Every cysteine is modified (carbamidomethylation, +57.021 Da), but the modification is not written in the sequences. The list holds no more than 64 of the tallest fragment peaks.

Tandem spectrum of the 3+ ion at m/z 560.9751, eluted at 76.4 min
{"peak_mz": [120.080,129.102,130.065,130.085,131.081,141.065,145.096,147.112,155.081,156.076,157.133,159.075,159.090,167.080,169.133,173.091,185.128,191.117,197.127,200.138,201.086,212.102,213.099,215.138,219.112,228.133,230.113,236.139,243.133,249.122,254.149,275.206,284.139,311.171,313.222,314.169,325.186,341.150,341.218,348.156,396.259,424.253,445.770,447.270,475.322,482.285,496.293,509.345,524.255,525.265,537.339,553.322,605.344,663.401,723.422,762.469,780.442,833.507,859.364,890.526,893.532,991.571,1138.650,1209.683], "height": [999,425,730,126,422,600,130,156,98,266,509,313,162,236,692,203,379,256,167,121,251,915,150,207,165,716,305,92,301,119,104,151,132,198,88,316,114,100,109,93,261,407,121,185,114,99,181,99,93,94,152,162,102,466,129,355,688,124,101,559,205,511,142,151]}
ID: GTALEAFTGAVTSSLKK, high
Modifications: none | Explained intensity: 65% | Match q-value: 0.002 | Protein's organism: Nitrospira moscoviensis | Neutral mass: 1679.903 Da | Termini: one end was not made by the enzyme | Order taken from the database: G1-T2, L4-E5, T12-S13, S14-L15
Explained peaks: 120.08 (imm(F)), 212.10 (b3-H2O+), 228.13 (GAV internal), 141.07 (b2-H2O+), 890.53 (y9+), 991.57 (y10+), 157.13 (AL-CO internal), 663.40 (y6+), 129.10 (y1-H2O+), 131.08 (a2+), 185.13 (AL internal), 762.47 (y7+), 314.17 (ALE internal), 159.08 (b2+), 230.11 (b3+), 243.13 (LE internal), 191.12 (AF-CO internal), 201.09 (EA internal), 215.14 (LE-CO internal), 173.09 (TA internal), 496.29 (y10++), 219.11 (AF internal), 147.11 (y1+), 1209.68 (y12+), 275.21 (y2+), 1138.65 (y11+), 145.10 (TA-CO internal), 130.09 (y1-NH3+), 833.51 (y8+), 445.77 (y9++), 249.12 (FT internal), 325.19 (b4-H2O+), 475.32 (y4+), 605.34 (y12++), 155.08 (TA-H2O internal), 525.27 (b6-H2O+), 348.16 (EAF internal)

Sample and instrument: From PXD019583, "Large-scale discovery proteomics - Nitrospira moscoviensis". organism=Nitrospira moscoviensis. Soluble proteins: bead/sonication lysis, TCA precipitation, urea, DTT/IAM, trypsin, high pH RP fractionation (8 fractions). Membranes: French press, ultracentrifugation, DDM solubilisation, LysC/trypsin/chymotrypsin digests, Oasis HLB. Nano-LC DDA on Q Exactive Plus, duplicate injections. Recorded for this sample: run type: fraction series; strain: M-1; genome: NZ_CP011801.1; material: cells; medium: NOB mineral salts medium with nitrite; setting: membrane bioreactor, steady state; extract: soluble protein fraction, high pH reversed-phase fractionated; fraction: high pH fraction 7. Protease for the digest: trypsin.